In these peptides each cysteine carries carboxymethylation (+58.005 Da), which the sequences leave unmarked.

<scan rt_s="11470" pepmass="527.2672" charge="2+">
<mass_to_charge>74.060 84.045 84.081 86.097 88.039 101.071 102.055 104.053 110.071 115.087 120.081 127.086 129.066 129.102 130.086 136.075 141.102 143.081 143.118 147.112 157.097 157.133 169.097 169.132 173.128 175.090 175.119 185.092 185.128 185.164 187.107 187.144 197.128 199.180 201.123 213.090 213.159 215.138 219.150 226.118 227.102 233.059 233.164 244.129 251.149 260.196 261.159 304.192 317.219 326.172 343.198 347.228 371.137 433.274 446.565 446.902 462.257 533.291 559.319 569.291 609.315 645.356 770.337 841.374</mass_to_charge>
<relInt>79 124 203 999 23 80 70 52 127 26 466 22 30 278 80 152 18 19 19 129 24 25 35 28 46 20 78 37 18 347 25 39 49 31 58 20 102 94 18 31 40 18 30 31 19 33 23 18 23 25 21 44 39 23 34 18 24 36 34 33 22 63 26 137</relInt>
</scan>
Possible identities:
#1 VIACFDSLK (prob. 0.99)
Chemical formula: C47H76N10O15S
Precursor error: -1.3 ppm
Observed mass: 1052.520 Da
Order not fixed by the main ion series: V1-I2, C4-F5
Labelled peaks:
  147.112 y1 +K
  260.196 y2 +L
  347.228 y3 +S
  462.257 y4 +D
  770.337 y6 +CF
  841.374 y7 +A
  213.159 b2 +VI
  129.102 y1-H2O
  130.086 y1-NH3
  185.164 a2
  157.133 int(IA-CO)
  173.128 int(SL-CO)
  185.128 int(IA)
  201.123 int(SL)
  233.059 int(AC)
  84.081 imm(K-NH3)
  86.097 imm(L/I)
  88.039 imm(D)
  120.081 imm(F)

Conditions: Species in the dataset: Callithrix jacchus and Mus musculus. Sample details: health: normal; time: adult; extract: postsynaptic density fraction. Proteins were cut into peptides with trypsin. Peptides were fragmented with HCD and the spectra were recorded on Q Exactive HF-X.